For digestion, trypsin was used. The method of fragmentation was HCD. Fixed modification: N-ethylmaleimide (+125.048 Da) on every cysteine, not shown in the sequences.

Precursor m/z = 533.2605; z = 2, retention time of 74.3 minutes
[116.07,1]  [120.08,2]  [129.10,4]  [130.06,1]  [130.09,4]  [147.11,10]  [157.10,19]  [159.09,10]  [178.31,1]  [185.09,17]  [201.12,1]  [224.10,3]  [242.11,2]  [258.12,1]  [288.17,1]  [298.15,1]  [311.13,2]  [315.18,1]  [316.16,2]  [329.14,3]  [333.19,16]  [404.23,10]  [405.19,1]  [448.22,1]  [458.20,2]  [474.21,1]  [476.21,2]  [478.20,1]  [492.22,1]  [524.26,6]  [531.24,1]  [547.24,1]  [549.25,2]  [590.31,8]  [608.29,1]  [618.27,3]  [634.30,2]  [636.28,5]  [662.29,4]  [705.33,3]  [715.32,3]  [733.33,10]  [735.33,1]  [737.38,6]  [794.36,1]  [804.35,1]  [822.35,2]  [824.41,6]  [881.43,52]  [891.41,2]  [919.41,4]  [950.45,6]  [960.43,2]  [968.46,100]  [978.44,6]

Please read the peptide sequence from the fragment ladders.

The neutral mass calculated from the precursor m/z 533.2605 and charge 2+ is 1064.506 Da.

y-ion series, C-terminus onward, starting at 19.018 (water plus a proton):
y1 147.11: +128.09 = K
y2 333.19: +186.08 = W
y3 404.23: +71.04 = A
y4 590.31: +186.08 = W
y5 737.38: +147.07 = F
y6 824.41: +87.03 = S
y7 881.43: +57.02 = G
y8 968.46: +87.03 = S
From the final y ion to the whole peptide (MH+): 97.05 = P

With a proton (1.007) as the starting point, the b ladder from the N-terminus reads:
b2 185.09: +184.08 = a mass that would fit P + S
b3 242.11: +57.02 = G
b4 329.14: +87.03 = S
b5 476.21: +147.07 = F
b6 662.29: +186.08 = W
b7 733.33: +71.04 = A
b8 919.41: +186.08 = W
Whole peptide (MH+, less water) minus the last b ion: 128.09 = K

The peptide in the match is PSGSFWAWK, at 1064.508 Da by calculation.

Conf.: 0.99
Peak annotations:
147.11  y1 +K
333.19  y2 +W
404.23  y3 +A
590.31  y4 +W
737.38  y5 +F
824.41  y6 +S
881.43  y7 +G
968.46  y8 +S
185.09  b2 +PS
242.11  b3 +G
329.14  b4 +S
476.21  b5 +F
662.29  b6 +W
733.33  b7 +A
919.41  b8 +W
129.10  y1-18
130.09  y1-17
315.18  y2-18
316.16  y2-17
950.45  y8-18
224.10  b3-18
311.13  b4-18
458.20  b5-18
715.32  b7-18
157.10  a2
448.22  a5
634.30  a6
705.33  a7
891.41  a8
524.26  precursor-18(2+)
258.12  int. WA
405.19  int. FWA
478.20  int. GSFW
492.22  int. SFWA
120.08  imm(F)
159.09  imm(W)